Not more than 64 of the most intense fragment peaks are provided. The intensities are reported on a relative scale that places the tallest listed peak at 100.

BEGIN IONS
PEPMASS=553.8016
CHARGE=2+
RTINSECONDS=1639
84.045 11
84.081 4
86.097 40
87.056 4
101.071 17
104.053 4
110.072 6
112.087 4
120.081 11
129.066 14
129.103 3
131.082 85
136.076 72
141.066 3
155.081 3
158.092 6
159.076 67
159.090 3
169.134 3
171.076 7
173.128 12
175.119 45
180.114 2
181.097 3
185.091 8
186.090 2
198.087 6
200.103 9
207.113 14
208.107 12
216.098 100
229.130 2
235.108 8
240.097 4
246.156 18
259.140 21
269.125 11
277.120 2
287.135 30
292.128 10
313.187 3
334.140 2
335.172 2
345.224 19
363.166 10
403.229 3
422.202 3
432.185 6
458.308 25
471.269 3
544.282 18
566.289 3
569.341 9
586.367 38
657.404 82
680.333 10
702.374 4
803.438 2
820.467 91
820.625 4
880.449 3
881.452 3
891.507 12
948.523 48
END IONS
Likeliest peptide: SAGAYAQLVGR[Methyl]
Match confidence: tentative
Neutral mass: 1105.589 Da
Peak labels:
  84.05 imm Q-NH3
  86.10 imm L/I
  101.07 imm Q
  129.07 int AG
  131.08 a2
  136.08 imm Y
  141.07 b2-H2O
  159.08 b2
  198.09 b3-H2O
  200.10 int AQ
  207.11 int AY-CO
  216.10 b3
  229.13 y2-NH3
  235.11 int AY
  246.16 y2
  259.14 a4
  269.13 b4-H2O
  287.14 b4
  292.13 int GAY
  313.19 int AQL
  345.22 y3
  363.17 int YAQ
  432.19 b5-H2O
  458.31 y4
  569.34 y5-NH3
  586.37 y5
  657.40 y6
  803.44 y7-NH3
  820.47 y7
  891.51 y8
  948.52 y9

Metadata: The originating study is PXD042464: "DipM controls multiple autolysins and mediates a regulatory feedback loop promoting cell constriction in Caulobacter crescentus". The sample material stems from Caulobacter vibrioides. The sample: strain: NA1000 derivative; material: cells; extract: anti-FLAG co-immunoprecipitation after formaldehyde crosslinking. Cleavage enzyme: trypsin. Run on Q Exactive Plus, fragmented with HCD.